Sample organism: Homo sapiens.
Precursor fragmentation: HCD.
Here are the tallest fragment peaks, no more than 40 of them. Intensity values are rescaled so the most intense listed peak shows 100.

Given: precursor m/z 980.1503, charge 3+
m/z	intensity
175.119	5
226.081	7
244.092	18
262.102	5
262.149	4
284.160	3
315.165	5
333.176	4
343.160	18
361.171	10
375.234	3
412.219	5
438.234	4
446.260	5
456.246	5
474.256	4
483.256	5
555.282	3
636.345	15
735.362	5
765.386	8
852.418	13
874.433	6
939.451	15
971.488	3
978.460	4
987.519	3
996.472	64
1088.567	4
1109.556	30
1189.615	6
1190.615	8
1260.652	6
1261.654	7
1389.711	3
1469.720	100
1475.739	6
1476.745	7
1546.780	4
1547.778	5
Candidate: TLQEQTAAARGADRSSSVLGSSEGGFLSR (good, 90%)
Chemical formula: C120H200N40O46
Precursor error: -8.5 ppm
Explained intensity: 49%
Bonds covered: 10 of 28
Residues whose order the peaks leave open: T1-R14, S15-V18, G24-F26
Identified fragments: 175.119 y1, 244.092 int GAD, 262.102 int SSS, 262.149 y2, 315.165 int TAAA, 361.171 int SSSV, 375.234 y3, 555.282 y11++, 636.345 y6, 735.362 y15++, 765.386 y7, 852.418 y8, 939.451 y9, 978.460 y10-H2O, 996.472 y10, 1109.556 y11, 1190.615 y12-H2O